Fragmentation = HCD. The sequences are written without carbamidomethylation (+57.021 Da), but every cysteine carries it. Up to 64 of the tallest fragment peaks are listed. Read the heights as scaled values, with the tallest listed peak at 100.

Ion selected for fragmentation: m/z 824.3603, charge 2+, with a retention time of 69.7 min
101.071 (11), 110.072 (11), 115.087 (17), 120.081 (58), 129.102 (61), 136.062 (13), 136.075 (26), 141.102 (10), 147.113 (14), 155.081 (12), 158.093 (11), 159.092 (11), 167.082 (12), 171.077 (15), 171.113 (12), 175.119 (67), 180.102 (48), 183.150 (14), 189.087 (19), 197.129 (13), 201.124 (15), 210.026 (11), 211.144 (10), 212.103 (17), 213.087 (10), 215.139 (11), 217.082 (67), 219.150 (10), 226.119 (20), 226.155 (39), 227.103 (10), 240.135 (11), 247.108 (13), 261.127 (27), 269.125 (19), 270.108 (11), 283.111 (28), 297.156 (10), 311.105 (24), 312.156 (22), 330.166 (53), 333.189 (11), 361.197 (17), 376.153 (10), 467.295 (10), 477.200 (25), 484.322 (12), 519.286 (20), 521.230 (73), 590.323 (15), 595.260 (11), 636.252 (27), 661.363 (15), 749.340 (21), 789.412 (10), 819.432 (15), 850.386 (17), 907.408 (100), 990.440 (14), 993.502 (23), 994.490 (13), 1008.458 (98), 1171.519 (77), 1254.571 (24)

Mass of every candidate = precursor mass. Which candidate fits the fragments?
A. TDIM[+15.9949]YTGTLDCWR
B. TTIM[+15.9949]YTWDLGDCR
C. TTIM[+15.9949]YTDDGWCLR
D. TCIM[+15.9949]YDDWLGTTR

A. How many b and y ions match? 12 for A, 1 for B, 1 for C and 1 for D.

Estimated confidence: 99%
Ions assigned:
m/z 907.408: y7
m/z 1008.458: y8
m/z 1171.519: y9
m/z 521.230: y3
m/z 217.082: b2
m/z 175.119: y1
m/z 330.166: b3
m/z 283.111: internal-M[+15.9949]Y-CO
m/z 261.127: internal-IM[+15.9949]
m/z 636.252: y4
m/z 136.075: imm Y
m/z 477.200: b4
m/z 311.105: internal-M[+15.9949]Y
m/z 312.156: b3-H2O
m/z 749.340: y5
m/z 189.087: a2
m/z 850.386: y6
m/z 361.197: y2
m/z 990.440: y8-H2O
m/z 197.129: internal-TL-H2O
m/z 215.139: internal-TL
m/z 158.093: y1-NH3
m/z 159.092: imm W
m/z 376.153: internal-DIM[+15.9949]